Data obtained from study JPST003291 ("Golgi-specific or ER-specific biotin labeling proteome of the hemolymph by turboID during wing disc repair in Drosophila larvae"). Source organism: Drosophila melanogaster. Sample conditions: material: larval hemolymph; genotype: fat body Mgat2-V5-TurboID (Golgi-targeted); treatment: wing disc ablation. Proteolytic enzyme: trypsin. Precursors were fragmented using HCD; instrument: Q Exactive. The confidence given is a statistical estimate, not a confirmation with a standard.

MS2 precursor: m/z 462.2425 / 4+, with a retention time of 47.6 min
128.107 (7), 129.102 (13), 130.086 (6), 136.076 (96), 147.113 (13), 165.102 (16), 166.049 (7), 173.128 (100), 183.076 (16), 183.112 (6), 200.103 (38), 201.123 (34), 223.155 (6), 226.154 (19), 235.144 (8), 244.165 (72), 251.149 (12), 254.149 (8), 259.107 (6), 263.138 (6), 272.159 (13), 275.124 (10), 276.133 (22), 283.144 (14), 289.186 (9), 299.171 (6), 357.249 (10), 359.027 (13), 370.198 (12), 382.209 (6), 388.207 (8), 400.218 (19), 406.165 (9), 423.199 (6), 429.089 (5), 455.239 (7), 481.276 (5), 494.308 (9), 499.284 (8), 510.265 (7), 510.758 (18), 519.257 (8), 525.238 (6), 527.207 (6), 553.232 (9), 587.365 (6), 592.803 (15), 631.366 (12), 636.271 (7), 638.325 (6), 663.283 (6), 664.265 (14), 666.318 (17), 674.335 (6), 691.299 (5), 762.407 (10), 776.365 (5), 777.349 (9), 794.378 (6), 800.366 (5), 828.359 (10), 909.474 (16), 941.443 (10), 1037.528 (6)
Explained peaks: y(1) (147.113), y(2) (244.165), y(3) (357.249), y(4) (494.308), y(5) (631.366), y(6) (762.407), y(7) (909.474), y(7)++ (455.239), y(8) (1037.528), y(9)++ (592.803), y(10)++ (674.335), b(2) (201.123), b(3) (272.159), b(4) (400.218), b(5) (499.284), y(1)-H2O (129.102), y(1)-NH3 (130.086), y(2)-H2O (226.154), y(8)-NH3++ (510.758), b(2)-H2O (183.112), b(3)-H2O (254.149), b(4)-H2O (382.209), b(5)-H2O (481.276), a(2) (173.128), internal-AQ (200.103), internal-HL-CO (223.155), internal-VY-CO (235.144), internal-HL (251.149), internal-VY (263.138), internal-HH (275.124), internal-FQ (276.133), internal-AQV (299.171), internal-HHL (388.207), internal-MHH (406.165), internal-FQF (423.199), internal-FMHH (553.232), imm Y (136.076)
What it could be:
#1 SIAQVYFQFMHHLPK (high)
Modifications: none
Molecular formula: C88H128N22O20S
Precursor mass error: +0.7 ppm
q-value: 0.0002
Precursor neutral mass: 1844.941 Da
Order not shown by the fragments: S1-I2